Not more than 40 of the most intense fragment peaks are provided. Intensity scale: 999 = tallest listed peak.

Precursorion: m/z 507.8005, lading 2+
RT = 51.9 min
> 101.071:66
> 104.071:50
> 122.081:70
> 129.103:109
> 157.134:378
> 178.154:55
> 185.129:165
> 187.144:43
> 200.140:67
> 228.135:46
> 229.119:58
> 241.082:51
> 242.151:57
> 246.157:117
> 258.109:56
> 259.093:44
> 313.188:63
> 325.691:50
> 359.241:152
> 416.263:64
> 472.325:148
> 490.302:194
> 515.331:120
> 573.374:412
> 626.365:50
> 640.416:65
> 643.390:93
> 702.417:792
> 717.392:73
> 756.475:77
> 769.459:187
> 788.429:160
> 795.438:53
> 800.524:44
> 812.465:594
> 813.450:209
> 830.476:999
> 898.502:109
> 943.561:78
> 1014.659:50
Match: ALQETLIRA
Reliability: almost certain
Mods: none
Chemical formula: C44H79N13O14
Error: -0.5 ppm
Bond coverage: 7 of 8
Protein match: Nuclear receptor subfamily 1 group D member 2 (NR1D2, Q14995)
Location: 527-535
Taxon: Homo sapiens
Order not fixed by the main ion series: R8-A9
Assigned peaks:
> 101.071:66 Q immonium
> 104.071:50 ?
> 122.081:70 ?
> 129.103:109 ?
> 157.134:378 a2
> 178.154:55 ?
> 185.129:165 b2
> 187.144:43 ?
> 200.140:67 ?
> 228.135:46 ?
> 229.119:58 ?
> 241.082:51 ?
> 242.151:57 internal LQ
> 246.157:117 y2
> 258.109:56 internal QE
> 259.093:44 ?
> 313.188:63 b3
> 325.691:50 ?
> 359.241:152 y3
> 416.263:64 ?
> 472.325:148 y4
> 490.302:194 ?
> 515.331:120 ?
> 573.374:412 y5
> 626.365:50 ?
> 640.416:65 ?
> 643.390:93 ?
> 702.417:792 y6
> 717.392:73 ?
> 756.475:77 ?
> 769.459:187 ?
> 788.429:160 ?
> 795.438:53 ?
> 800.524:44 ?
> 812.465:594 y7-H2O
> 813.450:209 y7-NH3
> 830.476:999 y7
> 898.502:109 ?
> 943.561:78 y8
> 1014.659:50 ?

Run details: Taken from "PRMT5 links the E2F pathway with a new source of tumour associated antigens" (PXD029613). This sample is of Homo sapiens origin. Sample conditions: strain: HCT116; material: colon cancer cells. No protease digestion was performed before the peptides were measured. The instrument used was Orbitrap Fusion Lumos.